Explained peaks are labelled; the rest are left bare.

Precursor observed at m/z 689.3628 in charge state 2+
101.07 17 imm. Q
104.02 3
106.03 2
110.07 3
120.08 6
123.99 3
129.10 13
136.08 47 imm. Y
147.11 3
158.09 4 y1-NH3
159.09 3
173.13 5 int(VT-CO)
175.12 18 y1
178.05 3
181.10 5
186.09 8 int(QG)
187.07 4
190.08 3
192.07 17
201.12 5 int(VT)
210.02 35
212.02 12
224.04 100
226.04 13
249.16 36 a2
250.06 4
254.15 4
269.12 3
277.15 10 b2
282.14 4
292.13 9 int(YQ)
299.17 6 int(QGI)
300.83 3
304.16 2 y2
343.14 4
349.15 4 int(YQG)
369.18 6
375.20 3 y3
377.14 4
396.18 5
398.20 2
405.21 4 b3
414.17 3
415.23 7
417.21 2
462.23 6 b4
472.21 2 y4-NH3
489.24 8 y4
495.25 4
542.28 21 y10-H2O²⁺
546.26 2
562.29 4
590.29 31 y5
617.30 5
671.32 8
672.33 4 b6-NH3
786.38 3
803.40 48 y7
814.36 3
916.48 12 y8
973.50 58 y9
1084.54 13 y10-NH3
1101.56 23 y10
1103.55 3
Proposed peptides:
1) LYQGINVTNAER [99%]
Formula: C59H96N18O20
Monoisotopic mass: 1376.7048 Da
Mass error: +4.5 ppm
Observed mass: 1376.711 Da

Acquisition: The digesting enzyme was trypsin. Spectra were acquired on Q Exactive HF.